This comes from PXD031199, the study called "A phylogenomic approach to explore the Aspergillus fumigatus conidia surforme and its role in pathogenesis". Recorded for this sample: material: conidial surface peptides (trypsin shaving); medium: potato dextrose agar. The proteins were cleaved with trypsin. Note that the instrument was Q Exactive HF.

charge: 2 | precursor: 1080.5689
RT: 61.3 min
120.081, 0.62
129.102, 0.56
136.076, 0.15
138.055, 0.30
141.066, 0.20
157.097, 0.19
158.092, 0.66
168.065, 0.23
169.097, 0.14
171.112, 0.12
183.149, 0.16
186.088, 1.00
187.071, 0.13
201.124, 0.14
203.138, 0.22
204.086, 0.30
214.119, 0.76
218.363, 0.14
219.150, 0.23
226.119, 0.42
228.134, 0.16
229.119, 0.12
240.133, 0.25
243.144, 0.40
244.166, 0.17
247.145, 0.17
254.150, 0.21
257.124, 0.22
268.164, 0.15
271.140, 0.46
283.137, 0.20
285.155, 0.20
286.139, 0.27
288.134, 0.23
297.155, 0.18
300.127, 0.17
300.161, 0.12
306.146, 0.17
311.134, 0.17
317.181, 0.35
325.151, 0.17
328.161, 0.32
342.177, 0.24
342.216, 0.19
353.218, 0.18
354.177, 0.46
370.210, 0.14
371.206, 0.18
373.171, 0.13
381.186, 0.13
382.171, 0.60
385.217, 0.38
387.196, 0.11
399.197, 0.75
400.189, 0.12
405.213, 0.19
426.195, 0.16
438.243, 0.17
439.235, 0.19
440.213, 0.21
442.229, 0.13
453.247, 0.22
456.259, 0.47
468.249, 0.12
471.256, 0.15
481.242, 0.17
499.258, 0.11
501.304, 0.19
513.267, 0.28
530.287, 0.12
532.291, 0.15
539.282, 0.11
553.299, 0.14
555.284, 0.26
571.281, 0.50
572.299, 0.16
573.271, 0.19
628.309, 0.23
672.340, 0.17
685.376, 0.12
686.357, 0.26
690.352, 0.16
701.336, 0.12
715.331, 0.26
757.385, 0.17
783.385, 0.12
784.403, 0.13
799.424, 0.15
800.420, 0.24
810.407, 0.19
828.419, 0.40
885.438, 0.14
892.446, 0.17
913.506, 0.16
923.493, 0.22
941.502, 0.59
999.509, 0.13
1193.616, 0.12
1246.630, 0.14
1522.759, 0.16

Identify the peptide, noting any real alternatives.
AANKADGSLIGTFVEGVGGVNAL, confident, 99%

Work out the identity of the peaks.
203.138: y2; 317.181: y3; 530.287: y6; 257.124: b3; 385.217: b4; 456.259: b5; 571.281: b6; 628.309: b7; 715.331: b8; 828.419: b9; 941.502: b10; 1246.630: b13; 513.267: y6-NH3; 438.243: b5-H2O; 439.235: b5-NH3; 810.407: b9-H2O; 923.493: b10-H2O; 757.385: b16-H2O^2+; 800.420: a9; 913.506: a10; 214.119: int(GVG); 271.140: int(GVN); 285.155: int(VNA); 286.139: int(VEG); 288.134: int(GTF-H2O); 306.146: int(GTF); 328.161: int(GGVN); 342.177: int(GVNA); 373.171: int(DGSL); 405.213: int(GTFV); 120.081: imm. F

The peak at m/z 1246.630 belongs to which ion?
m/z 1246.630 represents b13, namely the first 13 residues (AANKADGSLIGTF), charge 1+.

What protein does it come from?
Endochitinase B1 (ALT_1664, A0AAN4T7S9, Aspergillus lentulus), residues 406 to 428; number of other genes with the same peptide: 4.

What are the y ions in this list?
y2, y3 and y6.